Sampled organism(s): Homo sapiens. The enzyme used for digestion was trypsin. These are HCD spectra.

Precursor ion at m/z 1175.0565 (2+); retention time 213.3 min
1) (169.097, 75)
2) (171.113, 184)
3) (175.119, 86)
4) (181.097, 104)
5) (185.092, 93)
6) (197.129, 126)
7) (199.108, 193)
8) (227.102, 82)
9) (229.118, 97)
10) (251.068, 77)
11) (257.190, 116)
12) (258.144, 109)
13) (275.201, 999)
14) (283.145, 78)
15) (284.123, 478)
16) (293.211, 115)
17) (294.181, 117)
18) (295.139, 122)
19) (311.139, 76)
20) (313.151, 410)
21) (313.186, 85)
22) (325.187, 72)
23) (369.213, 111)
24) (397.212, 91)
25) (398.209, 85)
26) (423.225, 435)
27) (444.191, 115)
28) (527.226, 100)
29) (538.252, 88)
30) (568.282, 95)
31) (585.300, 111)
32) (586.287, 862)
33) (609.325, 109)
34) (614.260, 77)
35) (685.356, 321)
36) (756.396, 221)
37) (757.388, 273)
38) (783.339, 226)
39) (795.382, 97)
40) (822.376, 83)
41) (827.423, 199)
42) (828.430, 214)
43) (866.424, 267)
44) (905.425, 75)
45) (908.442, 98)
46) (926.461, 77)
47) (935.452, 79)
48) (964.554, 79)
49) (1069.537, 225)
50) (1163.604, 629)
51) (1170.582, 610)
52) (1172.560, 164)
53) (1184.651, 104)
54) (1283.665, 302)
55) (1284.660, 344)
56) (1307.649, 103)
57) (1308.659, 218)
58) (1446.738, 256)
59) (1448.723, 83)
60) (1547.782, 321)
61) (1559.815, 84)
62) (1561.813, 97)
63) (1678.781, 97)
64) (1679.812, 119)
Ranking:
1) ELDPTN(+0.98)MTYITNQAAVYFEK [uncertain]
2) ELDPTNMTYITNQAAVYFEK picked at isotope +1 [uncertain]
The extra dalton could be deamidation or an isotope peak.
Taxon: Homo sapiens | Precursor neutral mass: 2348.098 Da
Fragment ions for the leading candidate:
ion	m/z
y2-H2O	258.144
y3	423.225
b5-H2O	538.252
y4-H2O	568.282
y4	586.287
y5	685.356
y6	756.396
y7	827.423
y9	1069.537
y10	1170.582
y11	1283.665
y11 13C	1284.660
y12	1446.738
y13	1547.782